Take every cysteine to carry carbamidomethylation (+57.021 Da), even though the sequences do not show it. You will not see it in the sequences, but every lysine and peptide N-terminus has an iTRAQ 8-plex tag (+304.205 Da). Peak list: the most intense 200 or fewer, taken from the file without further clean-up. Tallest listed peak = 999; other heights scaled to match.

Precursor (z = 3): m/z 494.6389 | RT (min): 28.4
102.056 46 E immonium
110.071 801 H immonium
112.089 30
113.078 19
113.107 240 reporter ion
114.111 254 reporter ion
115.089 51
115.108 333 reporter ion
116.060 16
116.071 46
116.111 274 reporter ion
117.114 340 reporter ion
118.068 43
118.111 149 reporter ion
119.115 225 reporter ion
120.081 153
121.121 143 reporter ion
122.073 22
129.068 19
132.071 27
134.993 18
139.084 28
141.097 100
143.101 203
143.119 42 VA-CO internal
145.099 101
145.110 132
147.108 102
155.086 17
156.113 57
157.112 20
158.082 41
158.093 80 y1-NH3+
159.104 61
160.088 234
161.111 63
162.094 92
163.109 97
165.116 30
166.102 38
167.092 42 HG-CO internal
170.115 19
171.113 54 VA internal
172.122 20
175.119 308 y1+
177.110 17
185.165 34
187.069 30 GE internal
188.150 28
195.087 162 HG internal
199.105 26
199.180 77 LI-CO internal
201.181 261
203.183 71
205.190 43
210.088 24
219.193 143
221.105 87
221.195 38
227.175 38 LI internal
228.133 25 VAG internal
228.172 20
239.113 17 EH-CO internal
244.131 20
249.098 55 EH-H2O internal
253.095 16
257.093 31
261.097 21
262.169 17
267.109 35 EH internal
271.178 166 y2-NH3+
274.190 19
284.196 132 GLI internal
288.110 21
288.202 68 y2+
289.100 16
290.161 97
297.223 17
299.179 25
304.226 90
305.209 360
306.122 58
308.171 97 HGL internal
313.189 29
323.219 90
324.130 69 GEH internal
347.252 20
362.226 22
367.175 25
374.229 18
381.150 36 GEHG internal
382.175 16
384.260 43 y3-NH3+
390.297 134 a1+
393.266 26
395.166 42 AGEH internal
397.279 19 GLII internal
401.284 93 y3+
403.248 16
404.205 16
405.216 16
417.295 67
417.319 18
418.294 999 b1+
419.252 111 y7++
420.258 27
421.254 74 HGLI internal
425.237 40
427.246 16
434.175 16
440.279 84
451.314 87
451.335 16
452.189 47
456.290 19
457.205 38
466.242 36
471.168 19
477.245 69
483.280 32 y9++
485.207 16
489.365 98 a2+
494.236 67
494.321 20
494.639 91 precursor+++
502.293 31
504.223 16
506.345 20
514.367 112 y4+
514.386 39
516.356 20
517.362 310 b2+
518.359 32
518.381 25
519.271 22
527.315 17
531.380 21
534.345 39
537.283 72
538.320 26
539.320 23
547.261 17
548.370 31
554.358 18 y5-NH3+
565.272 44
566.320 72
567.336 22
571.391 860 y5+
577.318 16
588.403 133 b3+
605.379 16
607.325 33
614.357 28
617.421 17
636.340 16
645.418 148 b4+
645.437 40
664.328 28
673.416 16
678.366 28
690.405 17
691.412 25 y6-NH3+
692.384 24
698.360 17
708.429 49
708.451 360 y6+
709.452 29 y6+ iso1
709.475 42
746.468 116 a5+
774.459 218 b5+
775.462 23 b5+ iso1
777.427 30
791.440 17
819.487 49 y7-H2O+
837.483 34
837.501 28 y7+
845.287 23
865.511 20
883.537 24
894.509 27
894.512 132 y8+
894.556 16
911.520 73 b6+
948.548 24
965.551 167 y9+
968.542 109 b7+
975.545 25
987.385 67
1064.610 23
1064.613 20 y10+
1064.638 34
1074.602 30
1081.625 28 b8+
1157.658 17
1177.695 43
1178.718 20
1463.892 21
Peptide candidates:
  LVAGEHGLIIR | 0.99
Modifications: only the fixed ones
Elemental formula: C60[13C]7H116N19[15N]O17
Calculated monoisotopic mass: 1480.9033 Da
Explained intensity: 60%
Cleavages seen: 10 of 10
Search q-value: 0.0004
Protein match: Nardilysin (Nrdc, Q8BHG1)
Residues: 763-773
Species: Mus musculus
Precursor neutral mass: 1480.895 Da
Residues the ladder does not order: none

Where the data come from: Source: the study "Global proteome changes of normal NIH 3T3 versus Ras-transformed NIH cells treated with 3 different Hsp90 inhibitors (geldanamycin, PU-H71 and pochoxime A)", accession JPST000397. Sample: Mus musculus. Sample details: material: cultured fibroblast cells; time: 24 h treatment; medium: DMEM with 10% fetal bovine serum; mixed in run: normal NIH-3T3 and Ras-transformed NIH-3T3 cells treated with vehicle (DMSO), geldanamycin, PU-H71 or pochoxime A. The sample was digested using trypsin. Analysis was carried out on TripleTOF 5600.